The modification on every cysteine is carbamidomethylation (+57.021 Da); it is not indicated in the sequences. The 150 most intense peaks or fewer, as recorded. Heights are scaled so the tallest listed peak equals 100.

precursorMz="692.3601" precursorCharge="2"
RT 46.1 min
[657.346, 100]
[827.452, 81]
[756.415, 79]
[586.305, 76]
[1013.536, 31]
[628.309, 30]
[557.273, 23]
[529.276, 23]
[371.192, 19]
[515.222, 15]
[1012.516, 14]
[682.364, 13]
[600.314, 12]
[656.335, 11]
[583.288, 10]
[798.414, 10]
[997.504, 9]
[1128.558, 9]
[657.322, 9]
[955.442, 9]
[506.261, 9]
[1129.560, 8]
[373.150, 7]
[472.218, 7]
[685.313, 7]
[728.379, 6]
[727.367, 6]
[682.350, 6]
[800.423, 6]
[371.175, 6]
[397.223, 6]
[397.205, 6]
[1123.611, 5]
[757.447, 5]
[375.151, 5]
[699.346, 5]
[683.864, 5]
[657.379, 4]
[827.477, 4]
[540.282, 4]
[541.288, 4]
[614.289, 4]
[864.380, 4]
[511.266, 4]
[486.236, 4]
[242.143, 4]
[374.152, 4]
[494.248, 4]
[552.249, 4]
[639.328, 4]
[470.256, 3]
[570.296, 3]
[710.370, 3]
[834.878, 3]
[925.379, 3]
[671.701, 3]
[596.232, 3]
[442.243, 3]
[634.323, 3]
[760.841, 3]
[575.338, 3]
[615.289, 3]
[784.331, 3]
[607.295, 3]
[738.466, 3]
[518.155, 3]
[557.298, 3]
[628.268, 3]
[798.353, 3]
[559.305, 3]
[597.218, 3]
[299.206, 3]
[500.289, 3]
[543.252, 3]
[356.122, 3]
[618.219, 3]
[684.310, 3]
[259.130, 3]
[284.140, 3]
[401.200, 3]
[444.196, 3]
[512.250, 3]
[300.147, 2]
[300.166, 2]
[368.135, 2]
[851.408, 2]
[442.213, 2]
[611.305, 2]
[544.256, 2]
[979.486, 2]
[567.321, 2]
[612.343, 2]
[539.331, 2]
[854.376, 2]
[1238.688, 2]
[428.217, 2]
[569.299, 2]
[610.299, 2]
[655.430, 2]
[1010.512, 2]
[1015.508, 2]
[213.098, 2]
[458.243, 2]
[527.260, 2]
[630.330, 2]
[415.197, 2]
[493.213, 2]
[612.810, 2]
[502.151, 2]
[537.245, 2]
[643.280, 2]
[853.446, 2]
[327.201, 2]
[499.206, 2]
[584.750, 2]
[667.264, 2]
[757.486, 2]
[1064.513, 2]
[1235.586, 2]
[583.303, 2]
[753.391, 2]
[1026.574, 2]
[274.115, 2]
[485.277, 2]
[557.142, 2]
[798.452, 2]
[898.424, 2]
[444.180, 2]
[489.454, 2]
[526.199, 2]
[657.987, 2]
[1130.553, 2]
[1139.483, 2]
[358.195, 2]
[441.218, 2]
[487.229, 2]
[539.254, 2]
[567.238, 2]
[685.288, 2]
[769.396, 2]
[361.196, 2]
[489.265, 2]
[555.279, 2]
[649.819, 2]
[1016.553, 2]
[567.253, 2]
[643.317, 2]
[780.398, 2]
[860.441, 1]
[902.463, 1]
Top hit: AALDWAVAPQWR
Estimated confidence: firm, 99%
Next best: none close
Mods: none
Elemental formula: C65H94N18O16
Monoisotopic mass: 1382.7095 Da
Error: -2.8 ppm
Backbone bonds with an ion: 7 of 11
Protein: TonB dependent receptor (CCNA_03615, A0A0H3CDK2)
Location: 544-555
Taxon: Caulobacter vibrioides
Cleavage: one end was not made by the enzyme
Residues the ladder does not order: A1-L3, P9-Q10, W11-R12
Ion assignments: y2 = 361.196; b4 = 371.192; internal-DWA = 373.150; internal-DWA+i = 374.152; internal-LDW = 415.197; internal-DWAV = 472.218; internal-ALDW = 486.236; a5 = 529.276; b5 = 557.273; y4 = 586.305; a6 = 600.314; b6-H2O = 610.299; y10-NH3^2 = 612.810; b6 = 628.309; y5 = 657.346; y6 = 756.415; b8-H2O = 780.398; b8 = 798.414; y7 = 827.452; y8 = 1013.536; y9 = 1128.558; y9+i = 1129.560

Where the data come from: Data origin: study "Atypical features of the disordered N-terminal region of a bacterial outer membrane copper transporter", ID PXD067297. Derived from Caulobacter vibrioides NA1000. Experimental condition: strain: NA1000; medium: PYE. Cleaved with trypsin. The peptides were measured on timsTOF Pro.